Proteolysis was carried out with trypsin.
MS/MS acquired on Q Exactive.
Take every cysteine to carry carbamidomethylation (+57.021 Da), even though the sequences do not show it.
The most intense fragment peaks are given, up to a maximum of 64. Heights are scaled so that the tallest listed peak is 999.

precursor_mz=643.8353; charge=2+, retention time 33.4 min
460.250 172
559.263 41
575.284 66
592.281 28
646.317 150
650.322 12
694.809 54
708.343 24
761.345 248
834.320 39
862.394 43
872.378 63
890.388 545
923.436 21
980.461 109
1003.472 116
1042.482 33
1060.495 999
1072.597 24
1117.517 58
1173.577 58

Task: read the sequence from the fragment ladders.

From precursor m/z 643.8353 and charge 2+, the neutral mass comes to 1285.656 Da.

y series, C-terminal residue first, counted from water plus a proton (19.018):
y? 460.250: +441.232 = a stretch that the mass alone does not identify
y? 575.284: +115.034 = D
y? 646.317: +71.033 = A
y? 761.345: +115.028 = D
y? 890.388: +129.043 = E
y? 1003.472: +113.084 = L/I
y? 1060.495: +57.023 = G
y? 1173.577: +113.082 = L/I
Spacing between the final y ion and MH+: 113.09 = L/I

The steps fix LLGLEDAD[gap 441.232], where a mass stands for residues that they leave open. L is written for L/I.

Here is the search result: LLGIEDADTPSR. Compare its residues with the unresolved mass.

- TPSR: calculated 441.234, observed 441.232
Peptide mass: 1285.651 Da (calculated).

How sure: almost certain
Explained peaks: y10+ at 1060.495, y8+ at 890.388, y7+ at 761.345, y4+ at 460.250, y6+ at 646.317, y9+ at 1003.472, y5+ at 575.284, y8-H2O+ at 872.378, y11+ at 1173.577, y10-H2O+ at 1042.482